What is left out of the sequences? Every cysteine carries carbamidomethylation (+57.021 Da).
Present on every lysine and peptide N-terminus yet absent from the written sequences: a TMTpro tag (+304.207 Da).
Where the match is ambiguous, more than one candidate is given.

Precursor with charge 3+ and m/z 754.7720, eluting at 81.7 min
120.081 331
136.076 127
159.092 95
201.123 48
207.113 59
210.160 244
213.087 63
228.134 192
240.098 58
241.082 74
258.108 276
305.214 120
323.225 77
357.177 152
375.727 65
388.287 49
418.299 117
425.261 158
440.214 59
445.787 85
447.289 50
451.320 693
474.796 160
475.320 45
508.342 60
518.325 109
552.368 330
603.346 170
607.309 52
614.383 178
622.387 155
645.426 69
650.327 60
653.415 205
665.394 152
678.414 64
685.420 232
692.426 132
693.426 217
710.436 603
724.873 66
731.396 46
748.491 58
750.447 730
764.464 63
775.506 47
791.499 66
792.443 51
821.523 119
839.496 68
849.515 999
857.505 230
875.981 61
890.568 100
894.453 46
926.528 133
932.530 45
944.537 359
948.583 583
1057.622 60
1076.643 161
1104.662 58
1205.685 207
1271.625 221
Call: LGFAGVVQEISFGTTK
ID confidence: 0.99
Other contenders: none
PTMs: only the fixed ones
Monoisotopic mass: 2261.2917 Da
Precursor mass error: +1.1 ppm
Bonds covered: 15 of 15
Protein: T-complex protein 1 subunit epsilon (Cct5, P80316)
Location: 353-368
Organism: Mus musculus
Measured neutral mass: 2261.294 Da
Residues whose order the peaks leave open: none
Assigned peaks: 849.515 (b6) | 750.447 (b5) | 451.320 (y1) | 710.436 (y4) | 948.583 (b7) | 944.537 (y6) | 120.081 (imm F) | 552.368 (y2) | 258.108 (internal-QE) | 857.505 (y5) | 693.426 (b4) | 1205.685 (b9) | 653.415 (y3) | 228.134 (internal-VQ) | 1076.643 (b8) | 622.387 (b3) | 357.177 (internal-VQE) | 926.528 (y6-H2O) | 692.426 (y4-H2O) | 305.214 (intact tag) | 821.523 (a6) | 418.299 (b1) | 839.496 (y5-H2O) | 1057.622 (y7) | 240.098 (internal-QE-H2O) | 201.123 (internal-IS) | 475.320 (b2)

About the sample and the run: The sample material stems from Mus musculus. The sample: extract: streptavidin-enriched biotinylated proteins; fraction: fraction 10. Digestion protease: trypsin. The peptide ions were fragmented by HCD.